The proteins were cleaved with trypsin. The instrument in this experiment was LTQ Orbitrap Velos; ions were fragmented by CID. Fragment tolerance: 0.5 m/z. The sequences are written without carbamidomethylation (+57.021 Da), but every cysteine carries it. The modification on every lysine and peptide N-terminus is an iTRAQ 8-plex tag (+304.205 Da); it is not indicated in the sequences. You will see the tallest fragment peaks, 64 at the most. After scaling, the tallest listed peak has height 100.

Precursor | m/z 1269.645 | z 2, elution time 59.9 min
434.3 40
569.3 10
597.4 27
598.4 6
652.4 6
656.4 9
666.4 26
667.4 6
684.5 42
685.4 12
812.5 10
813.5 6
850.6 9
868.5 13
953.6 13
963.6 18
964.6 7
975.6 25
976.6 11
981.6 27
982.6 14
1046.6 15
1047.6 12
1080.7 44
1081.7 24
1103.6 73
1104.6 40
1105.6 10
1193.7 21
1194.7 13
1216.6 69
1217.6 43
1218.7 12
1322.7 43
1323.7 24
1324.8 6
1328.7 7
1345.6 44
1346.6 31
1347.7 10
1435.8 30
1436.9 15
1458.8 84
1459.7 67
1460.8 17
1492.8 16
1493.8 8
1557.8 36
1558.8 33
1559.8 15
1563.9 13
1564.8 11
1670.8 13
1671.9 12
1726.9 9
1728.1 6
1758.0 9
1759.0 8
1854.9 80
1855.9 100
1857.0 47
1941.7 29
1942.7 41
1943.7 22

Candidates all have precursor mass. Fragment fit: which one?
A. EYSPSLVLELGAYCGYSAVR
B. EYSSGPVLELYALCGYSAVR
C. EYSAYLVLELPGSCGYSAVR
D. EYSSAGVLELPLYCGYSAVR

A fits best. Matched b and y ions stand at 26 for A, 9 for B, 9 for C and 11 for D.

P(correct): 0.99
Assigned peaks: {"434.3": "b1", "569.3": "a2", "597.4": "b2", "598.4": "b2 iso1", "652.4": "y6", "656.4": "a3", "666.4": "b3-18", "684.5": "b3", "685.4": "b3 iso1", "812.5": "y7", "813.5": "y7 iso1", "850.6": "b5-18", "868.5": "b5", "953.6": "a6", "963.6": "b6-18", "975.6": "y8", "976.6": "y8 iso1", "981.6": "b6", "982.6": "b6 iso1", "1046.6": "y9", "1047.6": "y9 iso1", "1080.7": "b7", "1081.7": "b7 iso1", "1103.6": "y10", "1104.6": "y10 iso1", "1193.7": "b8", "1194.7": "b8 iso1", "1216.6": "y11", "1217.6": "y11 iso1", "1322.7": "b9", "1323.7": "b9 iso1", "1328.7": "y12-17", "1345.6": "y12", "1346.6": "y12 iso1", "1435.8": "b10", "1436.9": "b10 iso1", "1458.8": "y13", "1459.7": "y13 iso1", "1492.8": "b11", "1493.8": "b11 iso1", "1557.8": "y14", "1558.8": "y14 iso1", "1563.9": "b12", "1564.8": "b12 iso1", "1670.8": "y15", "1671.9": "y15 iso1", "1726.9": "b13", "1728.1": "b13 iso1", "1758.0": "y16", "1759.0": "y16 iso1", "1854.9": "y17", "1855.9": "y17 iso1"}